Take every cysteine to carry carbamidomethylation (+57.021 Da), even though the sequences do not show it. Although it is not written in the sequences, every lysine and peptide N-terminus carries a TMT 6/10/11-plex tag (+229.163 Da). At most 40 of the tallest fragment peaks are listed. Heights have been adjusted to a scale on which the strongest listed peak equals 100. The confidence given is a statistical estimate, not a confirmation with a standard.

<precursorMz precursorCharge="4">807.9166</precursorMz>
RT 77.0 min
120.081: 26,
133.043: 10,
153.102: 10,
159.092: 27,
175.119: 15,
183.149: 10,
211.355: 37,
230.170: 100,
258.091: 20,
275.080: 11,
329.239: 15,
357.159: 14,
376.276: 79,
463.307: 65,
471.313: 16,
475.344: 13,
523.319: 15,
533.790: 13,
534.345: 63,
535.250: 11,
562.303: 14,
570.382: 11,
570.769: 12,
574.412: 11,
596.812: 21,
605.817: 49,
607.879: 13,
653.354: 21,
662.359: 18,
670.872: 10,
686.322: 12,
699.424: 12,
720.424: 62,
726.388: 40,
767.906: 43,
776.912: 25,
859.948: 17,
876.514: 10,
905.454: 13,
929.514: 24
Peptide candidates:
#1 VAAVETEHGSIQTPCVVNCAGVWASK, 99%
Formula: C134[13C]8H228N36[15N]2O43S2
Share of listed intensity explained: 79%
Backbone bonds with an ion: 17 of 25
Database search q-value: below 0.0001
Protein: Sarcosine dehydrogenase, mitochondrial (Sardh, Q99LB7)
Stretches of unproven order: T6-E7, P14-C15, V16-A20, G21-V22
Fragment assignments: 376.276 y1, 463.307 y2, 534.345 y3, 720.424 y4, 876.514 y6, 329.239 b1, 471.313 b3, 570.382 b4, 699.424 b5, 929.514 b7, 533.790 b8^2, 562.303 b9^2, 605.817 b10^2, 662.359 b11^2, 726.388 b12^2, 776.912 b13^2, 905.454 b15^2, 596.812 b10-18^2, 653.354 b11-18^2, 767.906 b13-18^2, 258.091 internal PC, 275.080 internal NC, 357.159 internal PCV, 133.043 immonium C(cam), 159.092 immonium W, 230.170 tag ion

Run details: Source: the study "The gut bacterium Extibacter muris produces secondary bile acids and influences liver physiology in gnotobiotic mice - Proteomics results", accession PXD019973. Sample: Mus musculus. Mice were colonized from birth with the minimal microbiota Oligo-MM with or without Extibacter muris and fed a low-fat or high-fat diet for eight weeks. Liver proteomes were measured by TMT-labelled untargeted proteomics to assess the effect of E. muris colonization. Sample conditions: material: liver. The peptides come from proteins digested with trypsin. Acquisition instrument: Q Exactive HF.